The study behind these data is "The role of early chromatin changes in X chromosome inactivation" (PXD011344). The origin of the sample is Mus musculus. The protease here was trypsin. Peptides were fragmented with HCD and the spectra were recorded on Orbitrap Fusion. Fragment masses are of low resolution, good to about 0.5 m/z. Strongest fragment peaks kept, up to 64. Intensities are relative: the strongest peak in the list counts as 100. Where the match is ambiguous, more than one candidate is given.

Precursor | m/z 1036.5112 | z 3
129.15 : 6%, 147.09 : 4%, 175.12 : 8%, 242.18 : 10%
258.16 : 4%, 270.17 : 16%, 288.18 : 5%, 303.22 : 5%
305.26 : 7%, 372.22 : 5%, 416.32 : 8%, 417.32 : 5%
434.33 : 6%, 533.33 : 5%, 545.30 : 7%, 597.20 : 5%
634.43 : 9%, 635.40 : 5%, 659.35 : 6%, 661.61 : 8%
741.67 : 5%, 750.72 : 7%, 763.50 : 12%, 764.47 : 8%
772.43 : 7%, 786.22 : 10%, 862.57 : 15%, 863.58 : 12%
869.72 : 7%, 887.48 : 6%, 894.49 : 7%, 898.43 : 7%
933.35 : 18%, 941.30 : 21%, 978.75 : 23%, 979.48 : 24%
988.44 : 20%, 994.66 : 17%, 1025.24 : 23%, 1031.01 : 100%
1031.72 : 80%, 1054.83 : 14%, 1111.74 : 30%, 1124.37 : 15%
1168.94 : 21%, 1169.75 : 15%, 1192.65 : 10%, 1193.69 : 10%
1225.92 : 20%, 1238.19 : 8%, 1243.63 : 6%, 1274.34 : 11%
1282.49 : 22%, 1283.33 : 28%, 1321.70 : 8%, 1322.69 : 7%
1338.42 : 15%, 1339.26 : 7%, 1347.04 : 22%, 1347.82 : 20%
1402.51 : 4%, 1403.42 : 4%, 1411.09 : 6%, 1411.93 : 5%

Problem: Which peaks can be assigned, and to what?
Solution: 303.22 = y2; 434.33 = y3; 533.33 = y4; 634.43 = y5; 763.50 = y6; 862.57 = y7; 1192.65 = y10; 1321.70 = y11; 661.61 = y11^2; 933.35 = y16^2; 1054.83 = y18^2; 1168.94 = y20^2; 1282.49 = y22^2; 1347.04 = y23^2; 898.43 = y23^3; 1411.09 = y24^2; 978.75 = y25^3; 175.12 = b2; 288.18 = b3; 545.30 = b5; 659.35 = b6; 772.43 = b7; 887.48 = b8; 1243.63 = b11; 750.72 = b13^2; 786.22 = b14^2; 129.15 = y1-18; 270.17 = b3-18; 416.32 = b4 or y3-18; 1322.69 = y11+i

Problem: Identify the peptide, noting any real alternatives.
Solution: SSLQENLDLKDKQASEENTDVETVMRK, probability 0.99

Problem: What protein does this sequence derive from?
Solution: Supervillin (Svil, Q8K4L3), residues 983 to 1009.

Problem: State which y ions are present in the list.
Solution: y2, y3, y4, y5, y6, y7, y10, y11, y16, y18, y20, y22, y23, y24 and y25.